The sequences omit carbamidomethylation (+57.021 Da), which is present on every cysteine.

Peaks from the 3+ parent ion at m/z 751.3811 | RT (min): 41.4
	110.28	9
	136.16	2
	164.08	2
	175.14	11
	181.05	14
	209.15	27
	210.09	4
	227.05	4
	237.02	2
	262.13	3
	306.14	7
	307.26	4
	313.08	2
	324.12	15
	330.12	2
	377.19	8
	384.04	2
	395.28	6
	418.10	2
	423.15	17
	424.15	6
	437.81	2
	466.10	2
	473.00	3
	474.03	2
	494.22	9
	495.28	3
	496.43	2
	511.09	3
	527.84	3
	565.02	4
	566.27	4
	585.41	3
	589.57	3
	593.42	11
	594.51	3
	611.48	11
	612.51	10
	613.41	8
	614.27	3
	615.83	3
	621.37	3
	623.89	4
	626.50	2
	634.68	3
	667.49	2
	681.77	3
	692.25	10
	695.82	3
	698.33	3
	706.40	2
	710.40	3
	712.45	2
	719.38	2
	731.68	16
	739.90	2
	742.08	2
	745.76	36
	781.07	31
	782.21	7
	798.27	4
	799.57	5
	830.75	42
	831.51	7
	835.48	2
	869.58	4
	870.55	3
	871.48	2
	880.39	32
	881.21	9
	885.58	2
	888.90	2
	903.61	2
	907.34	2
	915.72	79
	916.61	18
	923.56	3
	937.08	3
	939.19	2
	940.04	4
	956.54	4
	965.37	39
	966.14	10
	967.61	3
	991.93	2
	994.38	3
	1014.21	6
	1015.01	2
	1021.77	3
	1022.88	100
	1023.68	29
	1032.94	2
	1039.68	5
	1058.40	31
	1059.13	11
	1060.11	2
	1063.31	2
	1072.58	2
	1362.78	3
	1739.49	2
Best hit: HADVAVVVTNPEVSSVRDSDR (99%)
Modifications: none | Theoretical neutral mass: 2251.1193 Da | Cleavages seen: 11 of 20 | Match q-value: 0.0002 | Precursor neutral mass: 2251.121 Da
Annotated peaks:
y1	175.14
y3	377.19
y11++	623.89
y13++	731.68
y14++	781.07
y15++	830.75
y16++	880.39
y17++	915.72
y18++	965.37
y19++	1022.88
y20++	1058.40
b2	209.15
b3	324.12
b4	423.15
b5	494.22
b6	593.42
b7	692.25
b20++	1039.68
b3-H2O	306.14
a2	181.05
p-H2O+++	745.76
b4 M+1	424.15
b5 M+1	495.28
b6 M+1	594.51

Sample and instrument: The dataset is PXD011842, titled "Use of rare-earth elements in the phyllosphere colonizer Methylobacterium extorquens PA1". The sample was taken from Methylorubrum extorquens PA1. Conditions of this sample: strain: PA1; material: bacterial cells. Protease: trypsin. The spectra come from Orbitrap Fusion, and fragmentation was by HCD. MS2 resolution: low (0.5 m/z tolerance).